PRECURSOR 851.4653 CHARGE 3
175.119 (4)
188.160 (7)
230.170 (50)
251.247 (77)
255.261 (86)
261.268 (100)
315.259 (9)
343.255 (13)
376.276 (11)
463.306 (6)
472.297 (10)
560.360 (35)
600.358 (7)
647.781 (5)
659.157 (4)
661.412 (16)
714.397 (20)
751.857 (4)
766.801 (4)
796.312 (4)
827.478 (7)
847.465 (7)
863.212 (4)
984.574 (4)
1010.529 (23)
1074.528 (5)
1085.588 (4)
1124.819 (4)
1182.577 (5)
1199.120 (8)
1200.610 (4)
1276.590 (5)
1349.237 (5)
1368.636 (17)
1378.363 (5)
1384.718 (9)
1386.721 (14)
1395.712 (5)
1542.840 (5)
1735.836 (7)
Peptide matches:
1. [+229.1629]-LEQNLK[+229.1629]GEGDYGETPSK[+229.1629]: firm, 99%
Modifications: a TMT 6/10/11-plex tag on the N-terminus, a TMT 6/10/11-plex tag on K6 and a TMT 6/10/11-plex tag on K17
Molecular formula: C103[13C]12H185N24[15N]3O37
Calculated mass: 2551.3738 Da
Mass error: +0.1 ppm
Explained intensity: 39%
Cleavages seen: 13 of 16
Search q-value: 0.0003
Organism: Mytilus galloprovincialis
Neutral mass: 2551.374 Da
Order not fixed by the main ion series: G7-E8, G9-D10, G12-E13
Assignments: tag ion 230.170 | a1 315.259 | b1 343.255 | y1 376.276 | y2 463.306 | b2 472.297 | y3 560.360 | b3 600.358 | y4 661.412 | b4 714.397 | b5 827.478 | y6 847.465 | y7 1010.529 | y9 1182.577 | y11 1368.636 | b10 1542.840

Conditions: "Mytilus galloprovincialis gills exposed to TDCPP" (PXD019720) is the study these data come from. This one is from Mytilus galloprovincialis. Sample conditions: run type: fraction series; material: gills; mixed conditions: control, solvent control (acetone) and TDCPP 10 µg/L at 7 and 28 days; extract: high pH reversed-phase peptide fraction; fraction: fraction 4. Digest: trypsin. For these measurements the instrument was LTQ Orbitrap Elite.